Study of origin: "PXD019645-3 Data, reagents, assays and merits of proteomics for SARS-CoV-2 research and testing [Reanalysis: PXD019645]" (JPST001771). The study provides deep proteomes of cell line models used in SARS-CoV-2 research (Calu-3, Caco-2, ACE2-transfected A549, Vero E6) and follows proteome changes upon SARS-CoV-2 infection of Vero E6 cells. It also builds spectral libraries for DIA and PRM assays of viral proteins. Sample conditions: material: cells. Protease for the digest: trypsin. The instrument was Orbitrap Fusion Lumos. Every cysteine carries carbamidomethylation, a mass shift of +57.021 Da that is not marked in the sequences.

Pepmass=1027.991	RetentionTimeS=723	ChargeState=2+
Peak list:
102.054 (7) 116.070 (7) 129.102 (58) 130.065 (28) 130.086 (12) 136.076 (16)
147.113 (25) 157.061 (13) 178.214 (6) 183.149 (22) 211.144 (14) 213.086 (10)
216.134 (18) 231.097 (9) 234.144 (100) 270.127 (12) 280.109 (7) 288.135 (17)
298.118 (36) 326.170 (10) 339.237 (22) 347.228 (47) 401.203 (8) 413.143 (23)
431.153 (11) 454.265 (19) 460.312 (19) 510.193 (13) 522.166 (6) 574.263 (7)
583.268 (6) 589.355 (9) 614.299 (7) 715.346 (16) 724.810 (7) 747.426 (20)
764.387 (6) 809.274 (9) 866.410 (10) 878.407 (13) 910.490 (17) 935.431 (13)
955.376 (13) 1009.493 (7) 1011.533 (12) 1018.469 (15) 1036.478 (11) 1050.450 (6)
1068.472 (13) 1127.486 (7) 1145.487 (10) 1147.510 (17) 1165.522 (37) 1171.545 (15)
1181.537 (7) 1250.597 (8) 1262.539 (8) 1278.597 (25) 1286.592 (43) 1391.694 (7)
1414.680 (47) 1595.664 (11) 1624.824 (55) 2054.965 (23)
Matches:
1. EWDPLKDCTYGTEIISK, probability 99%
Chemical formula: C91H139N21O31S | Theoretical neutral mass: 2053.9667 Da | Backbone bonds with an ion: 12 of 16 | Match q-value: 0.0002 | Precursor neutral mass: 2053.967 Da
Interpreted peaks: 102.054 = a(1) | 129.102 = y(1)-H2O | 130.086 = y(1)-NH3 | 136.076 = imm Y | 147.113 = y(1) | 183.149 = internal PL-CO | 211.144 = internal PL | 213.086 = internal DP | 216.134 = y(2)-H2O | 231.097 = internal TE | 234.144 = y(2) | 288.135 = a(2) | 298.118 = b(2)-H2O | 326.170 = internal DPL | 339.237 = internal PLK | 347.228 = y(3) | 401.203 = internal GTEI | 413.143 = b(3)-H2O | 431.153 = b(3) | 454.265 = internal DPLK | 460.312 = y(4) | 510.193 = b(4)-H2O | 589.355 = y(5) | 614.299 = internal PLKDC | 715.346 = internal PLKDCT | 724.810 = b(12)-H2O 2+ | 747.426 = y(7) | 764.387 = y(13) 2+ | 866.410 = b(7)-H2O | 910.490 = y(8) | 1011.533 = y(9) | 1127.486 = b(9)-H2O | 1145.487 = b(9) | 1286.592 = y(11) | 1414.680 = y(12) | 1595.664 = b(13) | 1624.824 = y(14) | 2054.965 = precursor